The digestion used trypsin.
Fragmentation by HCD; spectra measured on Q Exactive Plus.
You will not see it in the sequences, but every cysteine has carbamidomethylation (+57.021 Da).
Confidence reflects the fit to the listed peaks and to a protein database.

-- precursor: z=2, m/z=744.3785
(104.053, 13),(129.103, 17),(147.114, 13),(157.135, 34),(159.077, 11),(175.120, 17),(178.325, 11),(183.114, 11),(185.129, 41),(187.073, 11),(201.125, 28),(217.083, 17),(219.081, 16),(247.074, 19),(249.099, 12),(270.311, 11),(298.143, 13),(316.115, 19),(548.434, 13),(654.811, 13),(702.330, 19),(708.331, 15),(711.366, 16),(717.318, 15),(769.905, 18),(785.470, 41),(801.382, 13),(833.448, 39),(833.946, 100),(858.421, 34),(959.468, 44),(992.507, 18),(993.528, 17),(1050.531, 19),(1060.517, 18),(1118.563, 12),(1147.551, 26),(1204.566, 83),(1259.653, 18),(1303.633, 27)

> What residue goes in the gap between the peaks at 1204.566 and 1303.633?
Measured gap 99.067 versus residue mass 99.068: a match to valine (V).

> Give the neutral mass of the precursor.
In daltons, 1486.742, from (m/z − 1.00728) × 2.

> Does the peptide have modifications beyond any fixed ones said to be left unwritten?
No reportable modification.

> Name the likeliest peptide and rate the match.
AIVGSTTGSNYYVR
ID confidence: confident, 99%
Lower-ranked matches: none in contention

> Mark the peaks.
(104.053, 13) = none,(129.103, 17) = none,(147.114, 13) = none,(157.135, 34) = a2,(159.077, 11) = none,(175.120, 17) = y1,(178.325, 11) = none,(183.114, 11) = none,(185.129, 41) = b2,(187.073, 11) = none,(201.125, 28) = none,(217.083, 17) = none,(219.081, 16) = none,(247.074, 19) = none,(249.099, 12) = none,(270.311, 11) = none,(298.143, 13) = none,(316.115, 19) = none,(548.434, 13) = none,(654.811, 13) = none,(702.330, 19) = none,(708.331, 15) = none,(711.366, 16) = none,(717.318, 15) = none,(769.905, 18) = none,(785.470, 41) = none,(801.382, 13) = y6,(833.448, 39) = none,(833.946, 100) = none,(858.421, 34) = y7,(959.468, 44) = y8,(992.507, 18) = none,(993.528, 17) = none,(1050.531, 19) = none,(1060.517, 18) = y9,(1118.563, 12) = none,(1147.551, 26) = y10,(1204.566, 83) = y11,(1259.653, 18) = none,(1303.633, 27) = y12